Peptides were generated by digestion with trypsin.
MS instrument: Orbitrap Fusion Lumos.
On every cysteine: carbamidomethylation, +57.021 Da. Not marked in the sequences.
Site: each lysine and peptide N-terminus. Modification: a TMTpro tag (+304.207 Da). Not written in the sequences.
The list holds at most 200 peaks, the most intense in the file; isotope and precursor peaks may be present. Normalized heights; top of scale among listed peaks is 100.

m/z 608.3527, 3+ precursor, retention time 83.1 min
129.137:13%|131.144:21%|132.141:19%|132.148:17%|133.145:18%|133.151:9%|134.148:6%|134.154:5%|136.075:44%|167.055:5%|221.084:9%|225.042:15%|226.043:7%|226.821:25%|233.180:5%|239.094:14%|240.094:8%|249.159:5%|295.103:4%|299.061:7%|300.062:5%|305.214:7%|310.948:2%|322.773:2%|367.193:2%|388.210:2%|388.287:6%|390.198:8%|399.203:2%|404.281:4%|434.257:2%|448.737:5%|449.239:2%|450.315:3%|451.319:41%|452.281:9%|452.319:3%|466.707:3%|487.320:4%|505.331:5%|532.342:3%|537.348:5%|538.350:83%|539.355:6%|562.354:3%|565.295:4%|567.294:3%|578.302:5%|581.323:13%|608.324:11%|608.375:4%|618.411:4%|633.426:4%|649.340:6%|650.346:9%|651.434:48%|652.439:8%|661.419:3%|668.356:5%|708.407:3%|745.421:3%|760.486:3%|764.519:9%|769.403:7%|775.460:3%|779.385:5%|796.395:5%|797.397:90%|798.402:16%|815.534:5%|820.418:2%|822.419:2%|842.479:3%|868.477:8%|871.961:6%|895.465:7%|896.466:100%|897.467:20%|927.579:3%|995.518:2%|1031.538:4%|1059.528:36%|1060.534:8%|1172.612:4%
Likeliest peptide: FESEVYILSK
Reliability: 99%
Modified residues: only the fixed ones; Precursor error: -0.6 ppm; Cleavages seen: 9 of 9; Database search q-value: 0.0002; Precursor neutral mass: 1822.036 Da
What each peak is:
b5	896.466
b4	797.397
y2	538.350
y3	651.434
Y immonium	136.075
y1	451.319
b6	1059.528
tag reporter	131.144
b5 M+1	897.467
tag reporter	132.141
tag reporter	133.145
tag reporter	132.148
b4 M+1	798.402
tag reporter	129.137
b2	581.323
b3-H2O	650.346
y4	764.519
b1	452.281
tag reporter	133.151
y3 M+1	652.439
b6 M+1	1060.534
intact tag	305.214
a4	769.403
y2 M+1	539.355
tag reporter	134.148
b3	668.356
tag reporter	134.154
b4-H2O	779.385
a6	1031.538
y3-H2O	633.426
b7	1172.612
y5	927.579
y1 M+1	452.319